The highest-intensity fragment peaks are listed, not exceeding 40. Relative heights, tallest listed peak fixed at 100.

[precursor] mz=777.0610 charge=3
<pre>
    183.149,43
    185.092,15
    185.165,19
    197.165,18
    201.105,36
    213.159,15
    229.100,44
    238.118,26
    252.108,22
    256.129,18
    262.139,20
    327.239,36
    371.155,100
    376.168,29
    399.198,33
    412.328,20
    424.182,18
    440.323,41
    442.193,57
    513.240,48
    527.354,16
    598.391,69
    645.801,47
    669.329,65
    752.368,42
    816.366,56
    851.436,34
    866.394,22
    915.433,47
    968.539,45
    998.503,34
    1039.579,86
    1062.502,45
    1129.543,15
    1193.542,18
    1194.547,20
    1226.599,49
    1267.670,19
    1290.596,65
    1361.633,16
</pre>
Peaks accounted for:
| m/z | ion |
|---|---|
| 262.139 | y2+ |
| 399.198 | y3+ |
| 513.240 | y4+ |
| 669.329 | y6+ |
| 816.366 | y7+ |
| 915.433 | y8+ |
| 1062.502 | y9+ |
| 1193.542 | y10+ |
| 1290.596 | y11+ |
| 645.801 | y11++ |
| 1361.633 | y12+ |
| 866.394 | y16++ |
| 327.239 | b3+ |
| 440.323 | b4+ |
| 527.354 | b5+ |
| 598.391 | b6+ |
| 968.539 | b10+ |
| 1039.579 | b11+ |
| 1267.670 | b13+ |
| 752.368 | y7-CH4SO+ |
| 851.436 | y8-CH4SO+ |
| 998.503 | y9-CH4SO+ |
| 1129.543 | y10-CH4SO+ |
| 1226.599 | y11-CH4SO+ |
| 412.328 | a4+ |
| 185.092 | internal-PS |
| 185.165 | internal-VI-CO |
| 201.105 | internal-PM-CO |
| 213.159 | internal-VI |
| 229.100 | internal-PM |
| 238.118 | internal-SAP-H2O |
| 252.108 | internal-NH |
| 256.129 | internal-SAP |
| 371.155 | internal-PSAD |
| 376.168 | internal-PMF |
| 442.193 | internal-PSADA |
| 1194.547 | y10+ 13C |
Putative IDs:
1. KVVISAPSADAPMFVM[+15.9949]GVNHDK, confident
Mods: oxidation on M16
Monoisotopic mass: 2328.1606 Da
Precursor mass error: +0.2 ppm
Explained intensity: 95%
Cleavages seen: 14 of 21
Protein: Glyceraldehyde-3-phosphate dehydrogenase (Cthe_0137, A3DBP9)
Residues: 117-138
Taxon: Acetivibrio thermocellus
Stretches of unproven order: K1-V3, P7-D10, G17-V18, D21-K22

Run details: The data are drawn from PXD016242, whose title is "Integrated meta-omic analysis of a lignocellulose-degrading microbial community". Digestion was done with trypsin. The peptide ions were fragmented by HCD; the mass spectrometer was Q Exactive.